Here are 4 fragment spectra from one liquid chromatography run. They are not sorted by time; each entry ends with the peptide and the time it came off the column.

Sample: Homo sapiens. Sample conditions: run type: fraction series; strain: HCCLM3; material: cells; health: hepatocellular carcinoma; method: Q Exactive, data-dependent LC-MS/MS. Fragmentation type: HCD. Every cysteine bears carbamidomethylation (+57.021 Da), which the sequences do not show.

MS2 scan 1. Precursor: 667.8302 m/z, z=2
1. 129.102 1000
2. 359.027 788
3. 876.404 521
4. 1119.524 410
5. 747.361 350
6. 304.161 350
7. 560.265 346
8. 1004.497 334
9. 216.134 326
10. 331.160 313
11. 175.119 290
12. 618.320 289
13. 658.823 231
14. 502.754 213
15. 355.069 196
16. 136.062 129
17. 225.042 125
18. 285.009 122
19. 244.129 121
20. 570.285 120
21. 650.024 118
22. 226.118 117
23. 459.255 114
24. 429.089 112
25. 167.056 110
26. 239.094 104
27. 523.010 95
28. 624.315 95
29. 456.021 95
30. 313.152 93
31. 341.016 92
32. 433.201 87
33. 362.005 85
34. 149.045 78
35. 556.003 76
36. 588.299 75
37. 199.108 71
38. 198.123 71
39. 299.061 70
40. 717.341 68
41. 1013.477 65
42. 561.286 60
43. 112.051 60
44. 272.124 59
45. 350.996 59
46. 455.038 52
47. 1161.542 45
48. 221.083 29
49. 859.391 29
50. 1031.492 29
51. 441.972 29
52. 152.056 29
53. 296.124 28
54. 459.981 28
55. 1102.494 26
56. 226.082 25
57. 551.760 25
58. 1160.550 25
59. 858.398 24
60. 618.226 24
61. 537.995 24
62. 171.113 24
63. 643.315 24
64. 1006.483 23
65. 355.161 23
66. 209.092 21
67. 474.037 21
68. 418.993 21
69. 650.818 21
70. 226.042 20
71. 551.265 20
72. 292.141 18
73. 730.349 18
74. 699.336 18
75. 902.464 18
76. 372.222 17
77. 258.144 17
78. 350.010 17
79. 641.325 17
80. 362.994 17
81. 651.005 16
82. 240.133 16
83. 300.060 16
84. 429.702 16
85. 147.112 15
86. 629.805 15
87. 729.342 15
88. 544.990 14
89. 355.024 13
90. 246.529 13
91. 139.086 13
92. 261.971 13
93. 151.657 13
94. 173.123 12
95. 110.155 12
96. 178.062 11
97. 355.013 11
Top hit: SKDKEEGKEER, probability 99%
Fragment ions: y1 at 175.119, b2-H2O at 198.123, b2-NH3 at 199.108, b2 at 216.134, KE-H2O internal at 240.133, KD internal at 244.129, KE internal at 258.144, y2 at 304.161, b3-H2O at 313.152, b3 at 331.160, KDK internal at 372.222, y7-H2O^2 at 429.702, y3 at 433.201, b4 at 459.255, y8^2 at 502.754, y9-H2O^2 at 551.265, y9^2 at 560.265, b5-H2O at 570.285, b5 at 588.299, y5 at 618.320, y10^2 at 624.315, precursor-H2O^2 at 658.823, b6-H2O at 699.336, b6 at 717.341, y6 at 747.361, y7-H2O at 858.398, y7 at 876.404, b8 at 902.464, y8 at 1004.497, b9 at 1031.492, y9-NH3 at 1102.494, y9 at 1119.524, b10 at 1160.550
RT (min): 7.2

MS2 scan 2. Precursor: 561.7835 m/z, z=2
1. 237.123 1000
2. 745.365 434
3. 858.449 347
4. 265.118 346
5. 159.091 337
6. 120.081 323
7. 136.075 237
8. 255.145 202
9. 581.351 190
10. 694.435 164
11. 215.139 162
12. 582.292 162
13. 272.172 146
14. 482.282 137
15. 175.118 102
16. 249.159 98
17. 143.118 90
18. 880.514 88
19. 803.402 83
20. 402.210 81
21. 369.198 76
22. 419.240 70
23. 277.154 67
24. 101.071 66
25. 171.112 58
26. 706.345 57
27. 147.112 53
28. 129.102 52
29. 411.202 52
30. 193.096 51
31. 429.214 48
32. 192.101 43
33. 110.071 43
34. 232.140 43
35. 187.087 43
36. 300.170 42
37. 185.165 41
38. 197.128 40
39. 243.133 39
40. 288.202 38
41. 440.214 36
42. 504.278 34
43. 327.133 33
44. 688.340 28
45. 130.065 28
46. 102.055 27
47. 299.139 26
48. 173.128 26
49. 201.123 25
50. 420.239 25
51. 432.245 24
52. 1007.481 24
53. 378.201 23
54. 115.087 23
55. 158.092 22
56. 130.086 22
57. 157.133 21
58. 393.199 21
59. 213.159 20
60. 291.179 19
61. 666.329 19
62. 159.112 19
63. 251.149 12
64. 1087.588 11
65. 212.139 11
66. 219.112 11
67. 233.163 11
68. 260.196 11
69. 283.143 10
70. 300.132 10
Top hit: TYIYYFPR, probability 99%
Fragment ions: imm. F at 120.081, imm. Y at 136.075, y1-NH3 at 158.092, y1 at 175.118, a2 at 237.123, YI-CO internal at 249.159, y2-NH3 at 255.145, b2 at 265.118, y2 at 272.172, YI internal at 277.154, y4-NH3^2 at 283.143, YY-CO internal at 299.139, YY internal at 327.133, b3 at 378.201, y3-NH3 at 402.210, y3 at 419.240, YIY internal at 440.214, y5 at 745.365, y6 at 858.449
RT (min): 38.7

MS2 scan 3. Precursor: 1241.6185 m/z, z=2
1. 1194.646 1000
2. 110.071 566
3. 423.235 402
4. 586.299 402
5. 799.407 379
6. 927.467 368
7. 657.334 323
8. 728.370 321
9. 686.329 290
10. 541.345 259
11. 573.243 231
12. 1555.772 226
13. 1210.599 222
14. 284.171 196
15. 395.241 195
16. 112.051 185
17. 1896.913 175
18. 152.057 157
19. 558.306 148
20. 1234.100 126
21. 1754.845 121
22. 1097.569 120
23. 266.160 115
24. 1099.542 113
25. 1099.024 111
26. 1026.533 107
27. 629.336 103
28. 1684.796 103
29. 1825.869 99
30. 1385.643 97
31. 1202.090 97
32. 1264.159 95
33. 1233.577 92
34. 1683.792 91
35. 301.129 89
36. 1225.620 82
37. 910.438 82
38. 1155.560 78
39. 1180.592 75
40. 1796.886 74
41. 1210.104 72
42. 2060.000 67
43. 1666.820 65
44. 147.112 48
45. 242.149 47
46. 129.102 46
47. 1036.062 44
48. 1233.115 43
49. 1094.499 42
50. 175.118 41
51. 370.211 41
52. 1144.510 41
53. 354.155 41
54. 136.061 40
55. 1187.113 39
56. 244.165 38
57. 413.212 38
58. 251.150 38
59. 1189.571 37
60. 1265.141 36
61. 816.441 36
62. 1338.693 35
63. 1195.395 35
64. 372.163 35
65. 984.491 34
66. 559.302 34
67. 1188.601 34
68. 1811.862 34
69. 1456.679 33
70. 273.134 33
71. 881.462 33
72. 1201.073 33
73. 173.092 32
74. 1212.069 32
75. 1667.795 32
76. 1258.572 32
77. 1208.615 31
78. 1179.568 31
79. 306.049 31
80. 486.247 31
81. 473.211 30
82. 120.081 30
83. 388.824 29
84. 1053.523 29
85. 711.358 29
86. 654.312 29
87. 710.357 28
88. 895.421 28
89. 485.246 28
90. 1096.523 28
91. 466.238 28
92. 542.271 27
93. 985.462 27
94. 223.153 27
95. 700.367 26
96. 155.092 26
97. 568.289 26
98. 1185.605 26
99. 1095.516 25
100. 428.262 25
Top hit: TALHYAAAQGCLQAVQILCEHK, probability 99%
Fragment ions: imm. H at 110.071, y1-H2O at 129.102, y1 at 147.112, b2 at 173.092, LH-CO internal at 223.153, LQ internal at 242.149, LH internal at 251.150, y2-H2O at 266.160, HY-CO internal at 273.134, y2 at 284.171, HY internal at 301.129, HYA internal at 372.163, a4 at 395.241, y3 at 413.212, b4 at 423.235, ALHY internal at 485.246, b5-H2O at 568.289, y4 at 573.243, b5 at 586.299, a6 at 629.336, b6 at 657.334, y5 at 686.329, b7-H2O at 710.357, b7 at 728.370, b8 at 799.407, b9-NH3 at 910.438, b9 at 927.467, b10 at 984.491, y8 at 1026.533, y9 at 1097.569, y19^2 at 1099.024, b11 at 1144.510, y20^2 at 1155.560, y10-NH3 at 1208.615, y10 at 1225.620, precursor-NH3^2 at 1233.115, b13 at 1385.643, b14 at 1456.679, b15 at 1555.772, b16-NH3 at 1666.820, y15 at 1754.845, b17 at 1796.886, y16 at 1825.869, y17 at 1896.913, y18 at 2060.000
RT (min): 39.7

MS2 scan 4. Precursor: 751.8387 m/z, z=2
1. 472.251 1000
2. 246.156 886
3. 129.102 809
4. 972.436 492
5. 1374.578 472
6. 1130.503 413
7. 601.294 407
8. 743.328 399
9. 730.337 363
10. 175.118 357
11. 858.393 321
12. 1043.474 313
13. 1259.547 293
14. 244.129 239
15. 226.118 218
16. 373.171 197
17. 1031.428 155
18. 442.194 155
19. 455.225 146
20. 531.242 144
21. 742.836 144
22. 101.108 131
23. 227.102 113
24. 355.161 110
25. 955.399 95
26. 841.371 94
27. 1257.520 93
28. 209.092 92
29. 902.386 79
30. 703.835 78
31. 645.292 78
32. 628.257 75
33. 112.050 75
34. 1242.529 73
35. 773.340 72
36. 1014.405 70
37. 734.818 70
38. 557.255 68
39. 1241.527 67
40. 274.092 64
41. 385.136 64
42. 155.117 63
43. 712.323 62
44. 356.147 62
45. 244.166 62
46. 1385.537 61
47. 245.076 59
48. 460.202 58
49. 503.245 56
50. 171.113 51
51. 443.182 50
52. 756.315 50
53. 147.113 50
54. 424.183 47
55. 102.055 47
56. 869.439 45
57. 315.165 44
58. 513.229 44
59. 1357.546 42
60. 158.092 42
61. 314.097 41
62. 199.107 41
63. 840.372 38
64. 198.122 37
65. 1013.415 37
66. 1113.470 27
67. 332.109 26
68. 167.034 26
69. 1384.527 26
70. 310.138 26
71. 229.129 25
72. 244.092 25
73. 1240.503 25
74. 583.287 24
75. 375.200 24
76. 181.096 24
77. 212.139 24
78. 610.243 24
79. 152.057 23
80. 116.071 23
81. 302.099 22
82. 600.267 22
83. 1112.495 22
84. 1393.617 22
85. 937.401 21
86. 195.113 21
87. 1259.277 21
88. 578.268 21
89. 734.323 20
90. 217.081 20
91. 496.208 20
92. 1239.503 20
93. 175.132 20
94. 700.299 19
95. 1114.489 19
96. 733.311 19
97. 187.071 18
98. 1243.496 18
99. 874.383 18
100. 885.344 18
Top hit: KDESANQEEPEAR, probability 99%
Fragment ions: a1 at 101.108, imm. E at 102.055, y1-NH3 at 158.092, y1 at 175.118, ES internal at 217.081, b2-H2O at 226.118, b2-NH3 at 227.102, y2-NH3 at 229.129, b2 at 244.129, DE internal at 245.076, y2 at 246.156, DES-H2O internal at 314.097, DES internal at 332.109, b3-H2O at 355.161, b3-NH3 at 356.147, b3 at 373.171, y3 at 375.200, b4-H2O at 442.194, y4-NH3 at 455.225, b4 at 460.202, y4 at 472.251, a5 at 503.245, b5-H2O at 513.229, b5 at 531.242, y5-H2O at 583.287, y5 at 601.294, b6-NH3 at 628.257, y6-H2O at 712.323, y6 at 730.337, precursor-H2O^2 at 742.836, precursor-NH3^2 at 743.328, b7-NH3 at 756.315, b7 at 773.340, y7-NH3 at 841.371, y7 at 858.393, a8 at 874.383, b8 at 902.386, y8 at 972.436, b9-H2O at 1013.415, b9-NH3 at 1014.405, b9 at 1031.428, y9 at 1043.474, y10-H2O at 1112.495, y10-NH3 at 1113.470, y10 at 1130.503, b11-H2O at 1239.503, b11-NH3 at 1240.503, y11-H2O at 1241.527, y11-NH3 at 1242.529, b11 at 1257.520, y11 at 1259.547, y12-NH3 at 1357.546, y12 at 1374.578
RT (min): 11.4